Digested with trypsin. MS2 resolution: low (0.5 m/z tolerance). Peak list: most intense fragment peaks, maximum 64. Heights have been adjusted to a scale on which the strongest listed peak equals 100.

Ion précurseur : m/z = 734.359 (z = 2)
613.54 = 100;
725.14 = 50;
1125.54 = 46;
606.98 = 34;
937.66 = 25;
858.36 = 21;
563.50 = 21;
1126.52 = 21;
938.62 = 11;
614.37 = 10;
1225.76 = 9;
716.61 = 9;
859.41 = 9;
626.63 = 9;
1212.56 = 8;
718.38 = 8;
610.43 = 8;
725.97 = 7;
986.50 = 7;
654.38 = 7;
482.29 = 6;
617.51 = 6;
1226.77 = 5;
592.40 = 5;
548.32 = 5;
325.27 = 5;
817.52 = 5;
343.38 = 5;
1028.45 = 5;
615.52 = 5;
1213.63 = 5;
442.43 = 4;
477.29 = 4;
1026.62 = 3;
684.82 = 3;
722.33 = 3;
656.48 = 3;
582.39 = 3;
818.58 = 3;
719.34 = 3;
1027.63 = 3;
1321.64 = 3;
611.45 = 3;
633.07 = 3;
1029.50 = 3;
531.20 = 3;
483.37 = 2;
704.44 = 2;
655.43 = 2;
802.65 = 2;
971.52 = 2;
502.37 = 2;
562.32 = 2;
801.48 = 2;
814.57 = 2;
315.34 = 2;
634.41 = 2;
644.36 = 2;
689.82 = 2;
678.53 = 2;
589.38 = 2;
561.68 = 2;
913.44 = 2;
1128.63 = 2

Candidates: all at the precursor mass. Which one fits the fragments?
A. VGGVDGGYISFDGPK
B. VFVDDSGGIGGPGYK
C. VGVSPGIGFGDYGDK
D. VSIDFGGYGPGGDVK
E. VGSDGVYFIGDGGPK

The answer is C, VGVSPGIGFGDYGDK. Matched b and y ion counts: 5 for A, 4 for B, 17 for C, 4 for D and 6 for E.

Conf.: almost certain
Marked peaks: 325.27 [b4-H2O+]; 482.29 [y4+]; 483.37 [y4+ isotope]; 563.50 [y11++]; 582.39 [a7+]; 592.40 [b7-H2O+]; 606.98 [y12++]; 610.43 [b7+]; 611.45 [b7+ isotope]; 654.38 [y6+]; 655.43 [y6+ isotope]; 656.48 [y13++]; 684.82 [y14++]; 725.14 [precursor-H2O++]; 801.48 [y7+]; 814.57 [b9+]; 858.36 [y8+]; 859.41 [y8+ isotope]; 971.52 [y9+]; 986.50 [b11+]; 1028.45 [y10+]; 1029.50 [y10+ isotope]; 1125.54 [y11+]; 1126.52 [y11+ isotope]; 1212.56 [y12+]; 1213.63 [y12+ isotope]; 1321.64 [b14+]